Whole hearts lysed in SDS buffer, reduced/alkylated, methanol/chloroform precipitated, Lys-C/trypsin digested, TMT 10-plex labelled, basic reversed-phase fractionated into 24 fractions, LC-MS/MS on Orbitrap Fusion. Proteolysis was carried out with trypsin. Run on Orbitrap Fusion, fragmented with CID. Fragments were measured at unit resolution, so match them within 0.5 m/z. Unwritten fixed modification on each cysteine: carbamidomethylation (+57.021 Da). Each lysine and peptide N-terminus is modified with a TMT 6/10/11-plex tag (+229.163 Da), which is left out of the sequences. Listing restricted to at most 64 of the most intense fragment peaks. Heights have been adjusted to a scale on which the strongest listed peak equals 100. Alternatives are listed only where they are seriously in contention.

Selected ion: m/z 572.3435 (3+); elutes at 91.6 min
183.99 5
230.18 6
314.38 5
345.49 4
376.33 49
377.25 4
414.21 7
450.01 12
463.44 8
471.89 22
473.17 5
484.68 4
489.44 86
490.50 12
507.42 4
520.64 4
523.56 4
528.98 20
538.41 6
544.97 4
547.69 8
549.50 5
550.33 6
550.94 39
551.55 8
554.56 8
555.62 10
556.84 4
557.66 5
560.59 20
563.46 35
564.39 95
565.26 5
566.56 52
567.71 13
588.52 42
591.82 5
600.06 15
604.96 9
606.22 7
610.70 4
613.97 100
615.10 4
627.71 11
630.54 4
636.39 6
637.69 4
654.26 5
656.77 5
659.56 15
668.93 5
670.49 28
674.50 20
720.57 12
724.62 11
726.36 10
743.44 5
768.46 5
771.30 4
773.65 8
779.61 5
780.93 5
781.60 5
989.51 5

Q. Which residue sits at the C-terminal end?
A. Lysine (K)

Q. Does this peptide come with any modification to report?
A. Negative.

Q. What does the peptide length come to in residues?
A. A total of 11 residues.

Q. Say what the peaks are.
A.
| m/z | ion |
|---|---|
| 376.33 | y1 |
| 489.44 | y2 |
| 588.52 | y3 |
| 659.56 | y4 |
| 773.65 | y5 |
| 544.97 | y8^2 |
| 471.89 | b6^2 |
| 528.98 | b7^2 |
| 564.39 | b8^2 |
| 670.49 | b10^2 |
| 555.62 | b8-H2O^2 |
| 566.56 | p-H2O^3 |
| 377.25 | y1 13C |

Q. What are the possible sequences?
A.
1. IFHVTDNAVIK (confidence 99%)